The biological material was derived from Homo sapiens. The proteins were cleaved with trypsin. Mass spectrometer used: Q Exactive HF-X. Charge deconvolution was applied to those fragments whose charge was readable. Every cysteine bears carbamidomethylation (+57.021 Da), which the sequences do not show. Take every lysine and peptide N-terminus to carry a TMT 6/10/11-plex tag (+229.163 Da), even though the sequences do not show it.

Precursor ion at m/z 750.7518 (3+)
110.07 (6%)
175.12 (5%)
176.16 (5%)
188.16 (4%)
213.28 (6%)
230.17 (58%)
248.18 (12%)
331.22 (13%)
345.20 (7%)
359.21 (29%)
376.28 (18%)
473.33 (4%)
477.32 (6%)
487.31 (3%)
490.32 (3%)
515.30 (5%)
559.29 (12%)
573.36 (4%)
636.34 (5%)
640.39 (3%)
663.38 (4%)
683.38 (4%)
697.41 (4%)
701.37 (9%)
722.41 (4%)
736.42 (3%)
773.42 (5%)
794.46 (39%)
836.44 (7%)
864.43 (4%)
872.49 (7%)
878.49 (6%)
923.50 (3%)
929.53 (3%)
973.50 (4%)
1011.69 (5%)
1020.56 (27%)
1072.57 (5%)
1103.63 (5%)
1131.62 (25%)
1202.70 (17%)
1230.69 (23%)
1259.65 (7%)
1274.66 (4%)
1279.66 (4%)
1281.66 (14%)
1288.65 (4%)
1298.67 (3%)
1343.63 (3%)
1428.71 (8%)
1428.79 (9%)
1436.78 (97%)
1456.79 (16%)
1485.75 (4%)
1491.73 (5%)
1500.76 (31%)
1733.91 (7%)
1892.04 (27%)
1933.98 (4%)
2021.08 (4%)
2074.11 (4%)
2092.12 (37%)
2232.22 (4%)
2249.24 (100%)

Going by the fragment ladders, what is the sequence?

The 3+ precursor ion, m/z 750.7518, has neutral mass 2249.234 Da.

y series from the C-terminal end, starting value H2O + H+ (19.018):
y1 376.28: +357.26 = K(+229.16)
y2 477.32: +101.04 = T
y3 640.39: +163.07 = Y
y4 697.41: +57.02 = G
y5 794.46: +97.05 = P
y6 923.50: +129.04 = E
y7 1020.56: +97.06 = P
y? 1892.04: +871.48 = a gap of unknown composition
From the last y ion to the whole peptide (MH+): 358.20 = E with the terminal +229.16

b-ion series, N-terminus onward, starting at 1.007 (a proton):
b1 359.21: +358.20 = E with the terminal +229.16
b? 1131.62: +772.41 = a gap of unknown composition
b? 1230.69: +99.07 = V
b? 1456.79: +226.10 = a gap, perhaps E + P

Combined: E<gap 772.41>VPEPGYTK. These steps give only the mass of each gap.

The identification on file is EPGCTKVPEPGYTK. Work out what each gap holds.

PGC(cam)TK(tmt) weighs 772.410, for the gap of 772.41.
Peptide mass: 2249.233 Da (calculated).

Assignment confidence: confident
Fragment matches: 376.28 = y1; 477.32 = y2; 640.39 = y3; 697.41 = y4; 794.46 = y5; 923.50 = y6; 1020.56 = y7; 1892.04 = y13; 359.21 = b1; 1131.62 = b6; 1230.69 = b7; 1456.79 = b9; 331.22 = a1; 1103.63 = a6; 1202.70 = a7; 1428.79 = a9; 773.42 = internal PGCTK; 872.49 = internal PGCTKV; 230.17 = whole tag